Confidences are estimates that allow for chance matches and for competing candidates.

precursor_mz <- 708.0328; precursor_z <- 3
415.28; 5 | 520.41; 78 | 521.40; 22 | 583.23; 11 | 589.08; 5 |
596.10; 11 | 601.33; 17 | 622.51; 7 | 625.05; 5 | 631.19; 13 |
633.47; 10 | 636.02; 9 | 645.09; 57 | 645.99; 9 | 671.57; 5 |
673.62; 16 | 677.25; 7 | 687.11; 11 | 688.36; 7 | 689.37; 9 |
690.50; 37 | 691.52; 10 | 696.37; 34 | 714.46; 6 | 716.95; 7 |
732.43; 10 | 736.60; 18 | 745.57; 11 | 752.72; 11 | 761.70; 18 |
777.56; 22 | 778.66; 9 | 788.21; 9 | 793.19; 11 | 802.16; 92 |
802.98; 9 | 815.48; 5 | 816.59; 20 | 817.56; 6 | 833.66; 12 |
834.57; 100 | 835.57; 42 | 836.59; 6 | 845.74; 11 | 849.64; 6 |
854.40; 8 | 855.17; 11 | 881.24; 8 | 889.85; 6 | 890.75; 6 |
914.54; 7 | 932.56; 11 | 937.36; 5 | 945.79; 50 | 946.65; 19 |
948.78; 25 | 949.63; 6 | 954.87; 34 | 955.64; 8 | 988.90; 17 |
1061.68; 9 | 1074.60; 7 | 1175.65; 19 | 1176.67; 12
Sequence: TIEAWMTVENIGSGIPLYK (near certain, 99%)
Formula: C97H152N22O29S
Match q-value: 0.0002
Labelled peaks:
b4 415.28
y4 520.41
y4 13C 521.40
y11++ 596.10
b5 601.33
y5 633.47
b11-H2O++ 636.02
b11++ 645.09
b12++ 673.62
y13-H2O++ 687.11
y6 690.50
y6 13C 691.52
y13++ 696.37
b6-H2O 714.46
b13++ 716.95
b6 732.43
b14-H2O++ 736.60
b14++ 745.57
y14++ 761.70
y7 777.56
y7 13C 778.66
b15-H2O++ 793.19
b15++ 802.16
b7-H2O 815.48
y8-H2O 816.59
y8 834.57
y8 13C 835.57
y15++ 854.40
y16-H2O++ 881.24
b8-H2O 914.54
b8 932.56
y17++ 954.87
b18++ 988.90
y10 or b9 1061.68
b10 1175.65
b10 13C 1176.67

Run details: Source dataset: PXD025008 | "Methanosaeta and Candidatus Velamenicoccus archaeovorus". Proteins were subjected to digestion with trypsin. Data were collected with CID fragmentation on LTQ Orbitrap Velos. Expect fragment mass errors of up to 0.5 m/z.